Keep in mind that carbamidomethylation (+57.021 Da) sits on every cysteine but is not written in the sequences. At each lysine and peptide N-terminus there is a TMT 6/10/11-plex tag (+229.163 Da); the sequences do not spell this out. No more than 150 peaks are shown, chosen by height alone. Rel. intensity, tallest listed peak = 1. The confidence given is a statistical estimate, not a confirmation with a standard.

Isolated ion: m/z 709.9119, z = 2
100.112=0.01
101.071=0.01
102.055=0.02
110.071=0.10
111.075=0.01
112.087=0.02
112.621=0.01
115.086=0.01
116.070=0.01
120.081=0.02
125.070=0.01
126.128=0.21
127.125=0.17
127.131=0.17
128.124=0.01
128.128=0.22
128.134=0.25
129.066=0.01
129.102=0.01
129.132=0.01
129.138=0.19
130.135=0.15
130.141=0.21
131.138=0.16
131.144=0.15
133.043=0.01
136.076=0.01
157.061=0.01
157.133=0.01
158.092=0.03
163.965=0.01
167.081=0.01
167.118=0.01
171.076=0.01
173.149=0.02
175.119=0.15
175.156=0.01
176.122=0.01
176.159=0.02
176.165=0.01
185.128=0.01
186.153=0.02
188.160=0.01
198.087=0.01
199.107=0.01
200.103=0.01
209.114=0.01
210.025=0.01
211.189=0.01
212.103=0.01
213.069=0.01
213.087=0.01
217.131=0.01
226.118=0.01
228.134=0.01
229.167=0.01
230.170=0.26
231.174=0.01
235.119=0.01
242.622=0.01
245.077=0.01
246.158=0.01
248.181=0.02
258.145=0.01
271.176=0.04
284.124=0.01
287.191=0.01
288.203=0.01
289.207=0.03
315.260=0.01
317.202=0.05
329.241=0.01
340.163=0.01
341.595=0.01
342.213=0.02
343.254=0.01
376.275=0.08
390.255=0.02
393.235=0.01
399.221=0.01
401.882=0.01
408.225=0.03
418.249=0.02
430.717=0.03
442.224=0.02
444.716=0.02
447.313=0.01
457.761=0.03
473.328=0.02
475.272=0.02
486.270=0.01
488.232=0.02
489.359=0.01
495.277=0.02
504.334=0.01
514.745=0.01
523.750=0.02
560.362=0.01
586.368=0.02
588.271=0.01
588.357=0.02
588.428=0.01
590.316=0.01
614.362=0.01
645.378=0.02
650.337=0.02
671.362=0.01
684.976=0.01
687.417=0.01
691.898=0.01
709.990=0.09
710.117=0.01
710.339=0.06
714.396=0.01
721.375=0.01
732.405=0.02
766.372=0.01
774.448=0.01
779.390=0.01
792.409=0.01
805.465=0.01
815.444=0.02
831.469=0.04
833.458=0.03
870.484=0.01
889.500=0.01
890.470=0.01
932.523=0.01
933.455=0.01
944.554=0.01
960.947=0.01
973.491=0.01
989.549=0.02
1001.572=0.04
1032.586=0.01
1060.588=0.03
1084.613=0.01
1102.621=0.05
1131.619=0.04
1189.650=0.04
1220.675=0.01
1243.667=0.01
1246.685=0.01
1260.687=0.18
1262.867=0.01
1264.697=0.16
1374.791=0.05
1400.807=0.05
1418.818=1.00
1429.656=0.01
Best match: STGLGSTVGAALR (high, 99%)
Modifications: only the fixed ones | Elemental formula: C57[13C]4H108N17[15N]O20 | Theoretical neutral mass: 1417.8092 Da | Source protein: Beta/gamma crystallin domain-containing protein 2 (CRYBG2, Q8N1P7) | Position in protein: 263-275 | Order not fixed by the main ion series: none
Ions assigned:
175.119,y1+
288.203,y2+
586.368,y6+
687.417,y7+
774.448,y8+
831.469,y9+
944.554,y10+
1001.572,y11+
1102.621,y12+
317.202,b1+
418.249,b2+
475.272,b3+
588.357,b4+
645.378,b5+
732.405,b6+
833.458,b7+
932.523,b8+
989.549,b9+
1060.588,b10+
1131.619,b11+
158.092,y1-NH3+
271.176,y2-NH3+
342.213,y3-NH3+
1084.613,y12-H2O+
714.396,b6-H2O+
815.444,b7-H2O+
289.207,a1+
390.255,a2+
560.362,a4+
805.465,a7+
1032.586,a10+
1418.818,p+
200.103,int. GAA
228.134,int. GLG
258.145,int. LGS
112.087,Imm-R-NH3
230.170,tag ion
126.128,reporter ion
127.125,reporter ion
127.131,reporter ion
128.124,reporter ion
128.128,reporter ion
128.134,reporter ion
129.132,reporter ion
129.138,reporter ion
130.135,reporter ion
130.141,reporter ion
131.138,reporter ion
131.144,reporter ion
176.122,y1+ isotope
231.174,tag ion isotope

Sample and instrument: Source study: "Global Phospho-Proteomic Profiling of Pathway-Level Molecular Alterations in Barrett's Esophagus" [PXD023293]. The biological source of the sample is Homo sapiens. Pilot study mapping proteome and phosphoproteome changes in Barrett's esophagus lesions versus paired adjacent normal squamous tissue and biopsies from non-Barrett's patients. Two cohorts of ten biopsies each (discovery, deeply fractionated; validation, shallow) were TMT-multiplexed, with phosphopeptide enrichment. The sample: material: esophageal biopsy; multiplexed: Barrett's esophagus, paired adjacent normal and non-Barrett's control biopsies. The protein sample was treated with trypsin for digestion. Data acquired on Q Exactive HF-X. Where isotope peaks gave a fragment's charge, it was converted to its singly charged m/z.